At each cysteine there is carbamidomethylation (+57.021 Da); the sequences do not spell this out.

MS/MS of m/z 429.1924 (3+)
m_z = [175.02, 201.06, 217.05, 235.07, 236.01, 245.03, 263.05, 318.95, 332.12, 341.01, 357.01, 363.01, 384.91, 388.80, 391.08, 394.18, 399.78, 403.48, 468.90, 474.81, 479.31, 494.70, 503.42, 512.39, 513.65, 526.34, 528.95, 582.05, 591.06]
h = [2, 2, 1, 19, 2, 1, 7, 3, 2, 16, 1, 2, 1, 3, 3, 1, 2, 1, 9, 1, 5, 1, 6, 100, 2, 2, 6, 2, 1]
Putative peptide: DFSCLHSTRY 0.99
PTMs: only the fixed ones
Elemental formula: C55H80N16O18S
Precursor error: -0.3 ppm
Matched intensity: 71%
Bond coverage: 4 of 9
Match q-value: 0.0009
Protein match: Hexokinase-2 (hxk2, P50521)
Measured neutral mass: 1284.555 Da
Order not fixed by the main ion series: L5-Y10
Assignments:
512.39 y8(2+)
235.07 a2
468.90 y7(2+)
263.05 b2
503.42 y8-H2O(2+)
388.80 y6(2+)
391.08 y9(3+)

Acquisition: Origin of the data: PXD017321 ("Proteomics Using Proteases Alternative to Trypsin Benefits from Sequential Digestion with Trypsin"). Derived from Schizosaccharomyces pombe OY26. Sample details: strain: oy26; material: whole cell lysate; extract: in-gel digest with AspN. The peptides come from proteins digested with Asp-N. Instrument = LTQ Orbitrap Elite; fragmentation = CID. Fragments were measured at unit resolution, so match them within 0.5 m/z.